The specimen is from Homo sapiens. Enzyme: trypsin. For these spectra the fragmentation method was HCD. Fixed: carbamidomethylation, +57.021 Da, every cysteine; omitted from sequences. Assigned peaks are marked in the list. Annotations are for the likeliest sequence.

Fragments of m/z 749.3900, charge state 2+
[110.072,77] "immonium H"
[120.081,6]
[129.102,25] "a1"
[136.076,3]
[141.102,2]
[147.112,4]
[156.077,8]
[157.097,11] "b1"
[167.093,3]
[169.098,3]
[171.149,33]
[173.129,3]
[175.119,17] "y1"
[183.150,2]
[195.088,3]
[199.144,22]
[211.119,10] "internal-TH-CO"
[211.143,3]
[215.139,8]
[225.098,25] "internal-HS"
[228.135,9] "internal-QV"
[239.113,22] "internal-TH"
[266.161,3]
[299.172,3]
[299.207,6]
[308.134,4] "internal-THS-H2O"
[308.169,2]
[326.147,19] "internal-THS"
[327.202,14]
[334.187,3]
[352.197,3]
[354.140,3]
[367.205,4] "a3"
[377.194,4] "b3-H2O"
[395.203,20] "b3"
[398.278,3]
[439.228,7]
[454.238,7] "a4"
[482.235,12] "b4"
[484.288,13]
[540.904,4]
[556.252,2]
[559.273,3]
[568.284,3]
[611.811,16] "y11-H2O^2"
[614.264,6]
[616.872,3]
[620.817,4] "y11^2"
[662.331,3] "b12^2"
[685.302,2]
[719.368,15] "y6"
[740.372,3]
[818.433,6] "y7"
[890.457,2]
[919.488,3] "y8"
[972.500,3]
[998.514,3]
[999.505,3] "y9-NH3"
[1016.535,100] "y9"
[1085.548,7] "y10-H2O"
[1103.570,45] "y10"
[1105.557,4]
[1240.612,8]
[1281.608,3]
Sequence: (carb)-ITHSPTVSQVTER
Chance of being right: 99%
Other candidates: none in contention
Mods: carbamylation on the N-terminus; Molecular formula: C62H104N20O23; Calculated monoisotopic mass: 1496.7583 Da; Precursor mass error: +4.8 ppm; Intensity explained: 69%; Bond coverage: 8 of 12; Observed mass: 1496.765 Da; Stretches of unproven order: S8-E12